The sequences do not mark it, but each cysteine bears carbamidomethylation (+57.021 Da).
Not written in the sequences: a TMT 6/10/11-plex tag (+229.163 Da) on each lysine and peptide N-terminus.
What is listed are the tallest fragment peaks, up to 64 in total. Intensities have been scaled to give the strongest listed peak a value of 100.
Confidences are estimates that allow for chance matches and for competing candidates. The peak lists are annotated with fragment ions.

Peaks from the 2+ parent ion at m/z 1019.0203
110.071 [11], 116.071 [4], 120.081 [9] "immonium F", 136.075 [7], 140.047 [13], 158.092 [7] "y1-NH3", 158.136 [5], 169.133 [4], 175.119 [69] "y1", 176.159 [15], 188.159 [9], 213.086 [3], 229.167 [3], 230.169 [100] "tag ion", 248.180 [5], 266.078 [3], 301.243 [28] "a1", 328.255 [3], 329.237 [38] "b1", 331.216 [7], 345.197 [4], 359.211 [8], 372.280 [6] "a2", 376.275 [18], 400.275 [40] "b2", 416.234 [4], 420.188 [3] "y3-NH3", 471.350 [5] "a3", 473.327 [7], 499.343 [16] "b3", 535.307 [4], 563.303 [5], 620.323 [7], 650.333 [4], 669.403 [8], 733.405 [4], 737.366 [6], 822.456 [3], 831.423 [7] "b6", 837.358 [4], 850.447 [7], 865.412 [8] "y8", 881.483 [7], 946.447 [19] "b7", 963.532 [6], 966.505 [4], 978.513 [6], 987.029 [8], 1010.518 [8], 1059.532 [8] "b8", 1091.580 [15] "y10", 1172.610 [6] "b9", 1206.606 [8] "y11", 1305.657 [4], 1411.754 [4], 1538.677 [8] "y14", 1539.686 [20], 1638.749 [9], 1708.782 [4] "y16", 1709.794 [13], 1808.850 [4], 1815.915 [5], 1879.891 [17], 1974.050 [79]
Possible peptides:
#1 VAVGCDDIIGSGNIFDR	99%
Theoretical neutral mass: 2036.0200 Da; Precursor mass error: +3.0 ppm; Intensity explained: 52%; Cleavages seen: 8 of 16; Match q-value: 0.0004; Source protein: Peptidase M12B domain-containing protein (NEMVEDRAFT_v1g215900, A7SQN1); Organism: Nematostella vectensis; Measured neutral mass: 2036.026 Da

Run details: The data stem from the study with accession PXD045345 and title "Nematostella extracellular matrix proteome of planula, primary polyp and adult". Sample origin: Nematostella vectensis. Conditions of this sample: material: decellularized mesoglea (extracellular matrix). The enzyme used for digestion was trypsin. Spectra from Q Exactive.